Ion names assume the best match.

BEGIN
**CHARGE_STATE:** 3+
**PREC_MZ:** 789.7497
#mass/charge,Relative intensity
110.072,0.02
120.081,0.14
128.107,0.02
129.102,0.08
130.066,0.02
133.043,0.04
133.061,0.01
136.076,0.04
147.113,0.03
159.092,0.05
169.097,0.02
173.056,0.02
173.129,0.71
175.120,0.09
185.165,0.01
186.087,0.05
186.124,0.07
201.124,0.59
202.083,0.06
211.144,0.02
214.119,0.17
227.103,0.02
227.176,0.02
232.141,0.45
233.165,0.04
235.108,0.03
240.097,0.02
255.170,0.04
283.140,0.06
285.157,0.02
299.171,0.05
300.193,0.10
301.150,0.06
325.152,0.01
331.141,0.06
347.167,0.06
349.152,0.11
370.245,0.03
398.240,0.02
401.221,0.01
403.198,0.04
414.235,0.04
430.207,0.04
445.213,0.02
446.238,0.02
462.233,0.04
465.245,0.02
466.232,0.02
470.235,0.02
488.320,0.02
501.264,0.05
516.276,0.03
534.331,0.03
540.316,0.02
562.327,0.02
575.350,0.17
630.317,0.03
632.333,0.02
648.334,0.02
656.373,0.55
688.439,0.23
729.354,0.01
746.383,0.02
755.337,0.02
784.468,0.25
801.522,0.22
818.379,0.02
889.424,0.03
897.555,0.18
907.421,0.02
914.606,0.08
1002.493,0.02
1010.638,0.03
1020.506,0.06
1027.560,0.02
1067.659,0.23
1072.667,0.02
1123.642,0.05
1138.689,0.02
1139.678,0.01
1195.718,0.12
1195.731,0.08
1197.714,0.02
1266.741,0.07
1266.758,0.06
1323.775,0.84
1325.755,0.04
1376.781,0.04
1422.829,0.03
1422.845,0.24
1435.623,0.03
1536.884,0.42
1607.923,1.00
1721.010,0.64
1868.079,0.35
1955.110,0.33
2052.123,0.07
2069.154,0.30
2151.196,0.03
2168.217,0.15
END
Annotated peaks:
175.120 y1
488.320 y4
575.350 y5
688.439 y6
801.522 y7
914.606 y8
1072.667 y10
907.421 b8
1020.506 b9
240.097 b2-H2O
818.379 b7-H2O
889.424 b8-H2O
445.213 b8-H2O^2+
1002.493 b9-H2O
1435.623 b13-H2O
301.150 a3
110.072 immonium H
133.043 immonium C(cam)
Peptide candidates:
- EQAQHLEALC[Carbamidomethyl]DGTLLISSLLR | fairly confident, 90%
Molecular formula: C101H171N29O34S; Monoisotopic mass: 2366.2264 Da; Error: +0.4 ppm; Share of listed intensity explained: 10%; Bonds covered: 9 of 20; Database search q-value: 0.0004; Taxon: Trypanosoma brucei; Precursor neutral mass: 2366.227 Da; Stretches of unproven order: E1-A8, C10-D11, G12-T13, S18-L20

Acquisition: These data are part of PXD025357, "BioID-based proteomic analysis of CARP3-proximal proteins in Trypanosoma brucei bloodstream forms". Sample source (organism): Trypanosoma brucei. Protease: trypsin. MS instrument: Q Exactive. Fragment m/z values are singly charged equivalents where a charge could be assigned, and as recorded otherwise.